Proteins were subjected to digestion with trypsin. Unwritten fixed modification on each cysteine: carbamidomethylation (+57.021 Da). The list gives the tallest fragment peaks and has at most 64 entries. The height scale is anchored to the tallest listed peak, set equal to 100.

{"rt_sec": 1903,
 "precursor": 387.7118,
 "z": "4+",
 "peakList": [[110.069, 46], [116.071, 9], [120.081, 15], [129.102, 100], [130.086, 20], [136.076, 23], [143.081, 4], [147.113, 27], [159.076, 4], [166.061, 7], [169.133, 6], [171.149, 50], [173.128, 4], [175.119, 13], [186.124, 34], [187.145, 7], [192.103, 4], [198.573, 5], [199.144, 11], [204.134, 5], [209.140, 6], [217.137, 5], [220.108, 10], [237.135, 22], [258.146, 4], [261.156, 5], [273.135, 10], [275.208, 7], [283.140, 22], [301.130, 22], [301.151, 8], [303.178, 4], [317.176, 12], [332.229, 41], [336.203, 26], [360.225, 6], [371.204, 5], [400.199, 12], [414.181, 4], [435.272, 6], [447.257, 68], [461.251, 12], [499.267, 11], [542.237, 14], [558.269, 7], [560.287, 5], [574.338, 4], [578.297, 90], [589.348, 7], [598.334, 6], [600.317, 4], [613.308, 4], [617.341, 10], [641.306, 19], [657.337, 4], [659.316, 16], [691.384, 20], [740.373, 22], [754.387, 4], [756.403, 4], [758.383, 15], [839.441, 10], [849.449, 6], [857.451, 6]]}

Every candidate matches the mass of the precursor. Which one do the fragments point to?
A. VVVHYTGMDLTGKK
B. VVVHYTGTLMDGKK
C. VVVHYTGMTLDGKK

It is B, VVVHYTGTLMDGKK.

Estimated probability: 99%
Peak assignments:
H immonium	110.069
y1-H2O	129.102
y1-NH3	130.086
Y immonium	136.076
y1	147.113
internal TG	159.076
a2	171.149
internal GK	186.124
b2	199.144
internal VH-CO	209.140
internal VH	237.135
internal HY-CO	273.135
y2	275.208
internal HY	301.130
internal DGK	301.151
y3	332.229
internal VVH	336.203
internal VHY	400.199
b4	435.272
y4	447.257
internal VVHY	499.267
y5-H2O	560.287
y5	578.297
b5	598.334
y6	691.384
b7	756.403
b8-H2O	839.441
y8	849.449
b8	857.451